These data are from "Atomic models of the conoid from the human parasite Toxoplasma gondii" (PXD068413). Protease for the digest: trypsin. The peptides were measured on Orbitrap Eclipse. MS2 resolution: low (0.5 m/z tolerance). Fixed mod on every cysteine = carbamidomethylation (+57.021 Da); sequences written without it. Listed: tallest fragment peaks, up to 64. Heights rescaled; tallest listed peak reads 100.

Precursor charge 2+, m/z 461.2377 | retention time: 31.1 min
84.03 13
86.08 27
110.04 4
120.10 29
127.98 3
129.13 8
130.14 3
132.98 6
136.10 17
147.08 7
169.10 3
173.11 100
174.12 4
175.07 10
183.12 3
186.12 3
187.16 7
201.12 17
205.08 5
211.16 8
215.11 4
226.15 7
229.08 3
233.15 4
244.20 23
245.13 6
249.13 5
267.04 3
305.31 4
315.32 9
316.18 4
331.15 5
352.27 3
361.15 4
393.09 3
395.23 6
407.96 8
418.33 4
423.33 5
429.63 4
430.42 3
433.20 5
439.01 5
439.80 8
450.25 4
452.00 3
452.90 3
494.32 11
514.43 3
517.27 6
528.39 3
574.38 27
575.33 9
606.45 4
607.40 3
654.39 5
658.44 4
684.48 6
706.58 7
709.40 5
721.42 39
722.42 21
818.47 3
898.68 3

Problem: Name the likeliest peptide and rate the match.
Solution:
  SLFGSDAPK: 99%

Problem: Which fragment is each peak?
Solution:
m/z 173.11: a2
m/z 721.42: y7
m/z 120.10: imm. F
m/z 86.08: imm. L/I
m/z 574.38: y6
m/z 244.20: y2
m/z 722.42: y7 isotope
m/z 201.12: b2
m/z 315.32: y3
m/z 575.33: y6 isotope
m/z 129.13: y1-H2O
m/z 226.15: y2-H2O
m/z 147.08: y1
m/z 517.27: y5
m/z 183.12: b2-H2O

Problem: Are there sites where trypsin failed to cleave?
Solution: Count: 0.

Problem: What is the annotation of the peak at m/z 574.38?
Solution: m/z 574.38 corresponds to y6, i.e. the last 6 residues (GSDAPK), charge 1+.

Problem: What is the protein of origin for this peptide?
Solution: Uncharacterized protein (TGME49_238380, A0A125YKM9), residues 209 to 217.